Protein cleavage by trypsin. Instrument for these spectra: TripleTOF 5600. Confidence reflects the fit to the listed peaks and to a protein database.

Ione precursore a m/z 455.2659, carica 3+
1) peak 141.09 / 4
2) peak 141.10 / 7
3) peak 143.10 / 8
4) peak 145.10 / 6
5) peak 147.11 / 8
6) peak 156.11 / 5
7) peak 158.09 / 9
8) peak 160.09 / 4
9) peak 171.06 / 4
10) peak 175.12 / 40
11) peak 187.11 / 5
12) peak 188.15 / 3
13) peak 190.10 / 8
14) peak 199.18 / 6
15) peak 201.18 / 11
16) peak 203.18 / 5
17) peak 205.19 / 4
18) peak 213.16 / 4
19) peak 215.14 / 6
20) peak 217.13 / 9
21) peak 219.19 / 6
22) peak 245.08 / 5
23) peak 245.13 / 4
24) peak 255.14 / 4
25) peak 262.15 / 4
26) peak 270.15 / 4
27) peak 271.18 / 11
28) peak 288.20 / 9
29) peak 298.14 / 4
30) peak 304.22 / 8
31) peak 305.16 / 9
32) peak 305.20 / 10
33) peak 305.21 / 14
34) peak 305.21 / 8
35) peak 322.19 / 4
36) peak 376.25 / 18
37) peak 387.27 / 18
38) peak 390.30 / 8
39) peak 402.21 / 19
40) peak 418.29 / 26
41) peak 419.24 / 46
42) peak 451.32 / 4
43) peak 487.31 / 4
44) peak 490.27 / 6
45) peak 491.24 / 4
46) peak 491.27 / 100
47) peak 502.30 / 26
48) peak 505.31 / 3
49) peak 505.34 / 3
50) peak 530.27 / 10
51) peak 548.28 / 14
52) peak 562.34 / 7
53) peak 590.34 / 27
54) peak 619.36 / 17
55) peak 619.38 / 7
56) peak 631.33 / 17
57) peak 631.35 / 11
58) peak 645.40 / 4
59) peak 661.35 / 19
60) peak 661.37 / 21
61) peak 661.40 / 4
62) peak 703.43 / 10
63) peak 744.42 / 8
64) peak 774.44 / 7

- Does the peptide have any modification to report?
  Yes, it has an iTRAQ 8-plex tag on the N-terminus.

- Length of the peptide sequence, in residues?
  Its length is 9 residues.

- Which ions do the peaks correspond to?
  {"y1-NH3": 158.09, "y1": 175.12, "int. PF-CO": 217.13, "int. PF": 245.13, "y2-NH3": 305.16, "tag ion": 305.21, "y2": 322.19, "b1": 376.25, "y3-NH3": 402.21, "y3": 419.24, "b2": 491.27, "y4-H2O": 530.27, "y4": 548.28, "b3": 590.34, "y5": 661.37, "b4": 703.43, "y6": 774.44}

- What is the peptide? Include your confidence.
  1. (+304.21)-ADVLLEPFR, probability 0.99

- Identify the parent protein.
  Alpha-methylacyl-CoA racemase (Amacr, O09174), residues 72 to 80.

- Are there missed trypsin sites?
  There are none.

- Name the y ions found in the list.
  y1, y2, y3, y4, y5 and y6.

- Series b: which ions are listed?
  b1, b2, b3 and b4.